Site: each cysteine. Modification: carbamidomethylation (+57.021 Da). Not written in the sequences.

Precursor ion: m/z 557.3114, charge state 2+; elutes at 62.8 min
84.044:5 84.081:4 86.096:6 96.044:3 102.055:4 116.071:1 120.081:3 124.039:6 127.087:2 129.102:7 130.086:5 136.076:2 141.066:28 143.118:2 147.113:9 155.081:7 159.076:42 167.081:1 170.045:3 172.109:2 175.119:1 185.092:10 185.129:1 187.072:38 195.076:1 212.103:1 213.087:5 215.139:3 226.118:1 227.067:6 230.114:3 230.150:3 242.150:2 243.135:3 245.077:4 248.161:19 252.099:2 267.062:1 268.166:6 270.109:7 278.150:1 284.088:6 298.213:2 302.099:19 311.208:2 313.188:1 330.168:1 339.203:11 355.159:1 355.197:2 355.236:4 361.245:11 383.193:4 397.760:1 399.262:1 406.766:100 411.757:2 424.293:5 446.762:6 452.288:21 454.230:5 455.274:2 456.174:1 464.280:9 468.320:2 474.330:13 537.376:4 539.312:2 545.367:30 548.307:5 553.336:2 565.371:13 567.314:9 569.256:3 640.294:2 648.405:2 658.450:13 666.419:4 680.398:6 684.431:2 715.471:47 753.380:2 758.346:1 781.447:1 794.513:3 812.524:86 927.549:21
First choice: GEDPGLALITK
Confidence: 99%
Modified residues: none
Neutral mass: 1112.608 Da
Peak assignments: {"immonium E-H2O": 84.04, "immonium K-NH3": 84.08, "immonium L/I": 86.10, "immonium E": 102.06, "internal PG-CO": 127.09, "y_1-H2O": 129.10, "y_1-NH3": 130.09, "y_1": 147.11, "internal PG": 155.08, "a_2": 159.08, "internal DP-CO": 185.09, "internal LA": 185.13, "b_2": 187.07, "internal DP": 213.09, "internal IT": 215.14, "internal ED-H2O": 227.07, "y_2-H2O": 230.15, "internal GLA": 242.15, "internal ED": 245.08, "y_2": 248.16, "internal PGL": 268.17, "internal DPG": 270.11, "b_3-H2O": 284.09, "internal LAL": 298.21, "b_3": 302.10, "internal PGLA": 339.20, "internal GLAL": 355.24, "y_3": 361.25, "internal DPGL": 383.19, "y_8-H2O++": 397.76, "internal ALIT": 399.26, "y_8++": 406.77, "internal PGLAL": 452.29, "y_9-H2O++": 455.27, "b_5": 456.17, "y_9++": 464.28, "y_4": 474.33, "y_5": 545.37, "p-H2O++": 548.31, "internal PGLALI": 565.37, "b_6": 569.26, "b_7": 640.29, "y_6": 658.45, "y_7": 715.47, "b_8": 753.38, "y_8-H2O": 794.51, "y_8": 812.52, "y_9": 927.55}

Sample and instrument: The analysed material came from Lathyrus oleraceus. Experimental condition: material: chloroplast membrane fraction; extract: sucrose gradient membrane fraction, in-gel tryptic digest. Proteolytic enzyme: trypsin. The instrument in this experiment was Orbitrap Eclipse.